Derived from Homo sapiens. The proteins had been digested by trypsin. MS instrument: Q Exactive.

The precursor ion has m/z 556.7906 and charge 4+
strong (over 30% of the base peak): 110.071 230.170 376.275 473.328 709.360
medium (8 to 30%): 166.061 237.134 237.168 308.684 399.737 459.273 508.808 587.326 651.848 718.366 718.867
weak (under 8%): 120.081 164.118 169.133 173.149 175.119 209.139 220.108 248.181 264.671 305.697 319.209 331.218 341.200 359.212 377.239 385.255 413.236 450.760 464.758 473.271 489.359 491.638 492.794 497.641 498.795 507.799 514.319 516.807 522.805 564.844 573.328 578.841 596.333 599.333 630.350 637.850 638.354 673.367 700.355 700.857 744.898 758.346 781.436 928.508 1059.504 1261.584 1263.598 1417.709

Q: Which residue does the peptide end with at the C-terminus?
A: Lysine, written K.

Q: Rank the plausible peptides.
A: [+229.1629]-ETRIS[+79.9663]FVEEDVHPK[+229.1629]
Confidence: very high, 98%
Next best: -

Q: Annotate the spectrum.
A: 110.071 [imm H] | 120.081 [imm F] | 209.139 [internal VH-CO] | 230.170 [cleaved tag] | 237.134 [internal VH] | 237.168 [y2++] | 305.697 [y3++] | 308.684 [b3++] | 331.218 [a1+] | 359.212 [b1+] | 376.275 [y1+] | 399.737 [b5-H3PO4++] | 473.271 [b6-H3PO4++] | 473.328 [y2+] | 522.805 [b7-H3PO4++] | 587.326 [b8-H3PO4++] | 599.333 [b3-NH3+] | 651.848 [b9-H3PO4++] | 709.360 [b10-H3PO4++] | 758.346 [b10++] | 1417.709 [b10-H3PO4+]

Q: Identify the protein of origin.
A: Protein ELYS (AHCTF1, Q8WYP5), residues 1228 to 1241.

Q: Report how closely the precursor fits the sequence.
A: By calculation the m/z is 556.7908, which means an error of -0.4 ppm.